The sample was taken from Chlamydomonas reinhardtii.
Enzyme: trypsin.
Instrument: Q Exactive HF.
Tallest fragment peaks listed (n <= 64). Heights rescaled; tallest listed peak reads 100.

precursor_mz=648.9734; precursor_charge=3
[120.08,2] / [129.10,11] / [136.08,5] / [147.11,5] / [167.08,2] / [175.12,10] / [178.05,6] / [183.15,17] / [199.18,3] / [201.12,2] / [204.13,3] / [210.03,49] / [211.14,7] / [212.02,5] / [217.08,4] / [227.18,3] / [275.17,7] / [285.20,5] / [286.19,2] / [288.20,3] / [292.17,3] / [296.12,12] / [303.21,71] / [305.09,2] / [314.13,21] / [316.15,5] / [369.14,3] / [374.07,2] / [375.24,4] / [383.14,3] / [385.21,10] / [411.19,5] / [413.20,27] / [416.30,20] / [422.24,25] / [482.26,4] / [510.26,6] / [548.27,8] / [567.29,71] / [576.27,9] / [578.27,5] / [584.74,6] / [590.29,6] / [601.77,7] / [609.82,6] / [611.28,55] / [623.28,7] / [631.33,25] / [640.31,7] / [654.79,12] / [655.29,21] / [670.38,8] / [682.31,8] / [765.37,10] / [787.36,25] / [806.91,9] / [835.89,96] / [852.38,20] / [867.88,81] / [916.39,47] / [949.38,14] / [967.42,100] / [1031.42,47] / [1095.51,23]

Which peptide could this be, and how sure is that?
1. LPPSEVYKDSM[+15.9949]DC[+47.9847]IRK: 0.90

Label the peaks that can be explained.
{"y1-H2O": 129.10, "imm(Y)": 136.08, "y1": 147.11, "a2": 183.15, "b2": 211.14, "y2-H2O": 285.20, "y2-NH3": 286.19, "internal-PSE-H2O": 296.12, "y2": 303.21, "internal-PSE": 314.13, "internal-SEV": 316.15, "internal-PPSE": 411.19, "internal-PSEV": 413.20, "y3": 416.30, "internal-PPSEV": 510.26, "y4": 567.29, "internal-PSEVY": 576.27, "y15^3": 611.28, "y5": 682.31, "y14-CH4SO^2": 835.89, "y14^2": 867.88, "y7": 916.39, "y8-CH4SO": 967.42, "y8": 1031.42, "y9-CH4SO": 1095.51}